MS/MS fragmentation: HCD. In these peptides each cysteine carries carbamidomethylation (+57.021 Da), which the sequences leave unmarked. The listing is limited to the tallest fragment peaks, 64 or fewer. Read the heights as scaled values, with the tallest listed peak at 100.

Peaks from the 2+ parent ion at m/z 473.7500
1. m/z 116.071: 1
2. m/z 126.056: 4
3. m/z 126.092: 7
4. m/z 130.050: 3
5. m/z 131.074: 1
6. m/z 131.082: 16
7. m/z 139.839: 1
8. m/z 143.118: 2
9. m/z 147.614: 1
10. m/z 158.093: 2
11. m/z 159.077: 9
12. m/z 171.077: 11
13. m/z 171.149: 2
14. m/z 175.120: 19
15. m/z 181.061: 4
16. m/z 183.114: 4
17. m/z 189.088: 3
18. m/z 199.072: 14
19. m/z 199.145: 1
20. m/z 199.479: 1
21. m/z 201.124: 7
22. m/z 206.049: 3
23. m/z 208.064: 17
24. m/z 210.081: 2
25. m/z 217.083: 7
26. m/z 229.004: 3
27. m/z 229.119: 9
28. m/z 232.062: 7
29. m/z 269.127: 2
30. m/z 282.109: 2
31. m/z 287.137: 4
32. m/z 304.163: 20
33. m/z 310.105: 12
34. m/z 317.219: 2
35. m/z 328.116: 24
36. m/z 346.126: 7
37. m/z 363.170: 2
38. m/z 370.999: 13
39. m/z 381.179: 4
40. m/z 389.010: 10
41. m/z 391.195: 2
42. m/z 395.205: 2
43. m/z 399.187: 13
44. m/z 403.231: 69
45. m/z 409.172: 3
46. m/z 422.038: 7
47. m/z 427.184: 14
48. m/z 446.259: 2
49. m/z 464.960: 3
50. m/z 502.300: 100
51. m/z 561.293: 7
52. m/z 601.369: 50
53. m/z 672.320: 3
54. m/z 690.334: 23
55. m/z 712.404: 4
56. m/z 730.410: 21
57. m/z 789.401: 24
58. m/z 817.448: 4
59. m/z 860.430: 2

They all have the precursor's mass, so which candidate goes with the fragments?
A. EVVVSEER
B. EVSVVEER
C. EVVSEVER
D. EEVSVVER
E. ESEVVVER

ESEVVVER, option E. Matched b and y fragment ions: 4 for A, 4 for B, 5 for C, 5 for D and 9 for E.

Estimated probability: 99%
Ion assignments: y1 at 175.12, y2 at 304.16, y3 at 403.23, y4 at 502.30, y5 at 601.37, y6 at 730.41, y7 at 817.45, b2 at 217.08, b3 at 346.13, y1-17 at 158.09, y2-17 at 287.14, y6-18 at 712.40, b2-18 at 199.07, b3-18 at 328.12, b4-18 at 427.18, a2 at 189.09, int. VV-28 at 171.15, int. VV at 199.15, int. EV-28 at 201.12, int. EV at 229.12